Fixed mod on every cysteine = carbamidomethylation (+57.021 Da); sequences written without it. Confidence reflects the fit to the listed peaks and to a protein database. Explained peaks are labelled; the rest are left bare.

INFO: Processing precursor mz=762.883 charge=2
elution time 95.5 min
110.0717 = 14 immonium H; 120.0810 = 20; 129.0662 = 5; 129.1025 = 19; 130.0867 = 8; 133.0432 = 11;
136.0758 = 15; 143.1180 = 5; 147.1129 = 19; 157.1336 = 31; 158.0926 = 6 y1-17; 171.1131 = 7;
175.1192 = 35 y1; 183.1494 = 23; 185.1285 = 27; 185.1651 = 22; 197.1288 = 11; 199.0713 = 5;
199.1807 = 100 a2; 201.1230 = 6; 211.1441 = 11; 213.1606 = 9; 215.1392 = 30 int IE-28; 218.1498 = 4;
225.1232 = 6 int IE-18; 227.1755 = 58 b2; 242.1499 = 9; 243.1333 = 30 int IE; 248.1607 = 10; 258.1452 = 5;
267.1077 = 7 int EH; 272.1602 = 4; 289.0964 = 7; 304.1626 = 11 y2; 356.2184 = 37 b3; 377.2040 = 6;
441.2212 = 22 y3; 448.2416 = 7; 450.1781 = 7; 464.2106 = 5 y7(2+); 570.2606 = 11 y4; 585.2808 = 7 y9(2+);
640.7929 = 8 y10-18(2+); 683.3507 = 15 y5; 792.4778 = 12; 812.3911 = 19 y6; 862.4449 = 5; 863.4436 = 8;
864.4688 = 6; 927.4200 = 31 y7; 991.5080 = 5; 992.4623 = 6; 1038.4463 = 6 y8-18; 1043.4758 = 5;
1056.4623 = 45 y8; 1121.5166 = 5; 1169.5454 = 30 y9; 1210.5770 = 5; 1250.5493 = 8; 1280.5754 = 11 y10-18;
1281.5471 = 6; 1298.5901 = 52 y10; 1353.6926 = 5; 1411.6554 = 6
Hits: {"IIEIEDELEHER": "confident"}
Chemical formula: C65H105N17O25
Monoisotopic mass: 1523.7468 Da
Share of listed intensity explained: 60%
Protein match: Myosin-1 (myo-1, P02567)
Residues: 1122-1133

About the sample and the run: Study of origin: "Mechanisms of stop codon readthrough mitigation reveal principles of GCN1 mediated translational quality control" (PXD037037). The study covers Caenorhabditis elegans and Homo sapiens. The protease here was trypsin. Acquisition details: instrument Q Exactive HF, fragmentation HCD.